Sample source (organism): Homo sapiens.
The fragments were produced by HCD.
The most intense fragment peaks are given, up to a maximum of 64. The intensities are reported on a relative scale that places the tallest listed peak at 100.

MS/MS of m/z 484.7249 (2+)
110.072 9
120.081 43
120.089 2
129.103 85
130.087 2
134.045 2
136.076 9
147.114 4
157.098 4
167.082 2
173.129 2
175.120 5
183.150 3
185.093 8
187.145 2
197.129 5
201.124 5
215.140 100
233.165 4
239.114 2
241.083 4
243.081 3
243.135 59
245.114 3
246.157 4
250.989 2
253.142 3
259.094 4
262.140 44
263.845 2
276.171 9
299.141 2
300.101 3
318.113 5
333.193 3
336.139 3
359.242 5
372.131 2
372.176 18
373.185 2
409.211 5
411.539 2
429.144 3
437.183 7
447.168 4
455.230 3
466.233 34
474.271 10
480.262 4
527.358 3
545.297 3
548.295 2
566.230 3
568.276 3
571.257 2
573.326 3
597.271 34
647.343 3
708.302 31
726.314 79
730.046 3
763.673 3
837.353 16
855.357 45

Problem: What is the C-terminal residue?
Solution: Aspartate, symbol D.

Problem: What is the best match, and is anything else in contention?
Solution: LEEMGFKD (prob. 0.99)

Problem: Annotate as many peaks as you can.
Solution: 120.081: imm. F, 134.045: y1, 215.140: a2, 241.083: internal-EE-H2O, 243.135: b2, 245.114: y2-NH3, 259.094: internal-EE, 262.140: y2, 276.171: internal-FK, 299.141: y5^2+, 300.101: internal-EMG-H2O, 318.113: internal-EMG, 333.193: internal-GFK, 336.139: internal-MGF, 372.176: b3, 409.211: y3, 466.233: y4, 597.271: y5, 708.302: y6-H2O, 726.314: y6, 837.353: y7-H2O, 855.357: y7

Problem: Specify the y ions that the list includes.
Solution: y1, y2, y3, y4, y5, y6 and y7.

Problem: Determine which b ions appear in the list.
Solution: b2 and b3.

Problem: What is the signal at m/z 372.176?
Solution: m/z 372.176 is b3: the first 3 residues (LEE), charge 1+.

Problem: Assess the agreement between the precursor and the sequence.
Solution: The theoretical value, m/z 484.7233, yields a relative error of +3.3 ppm.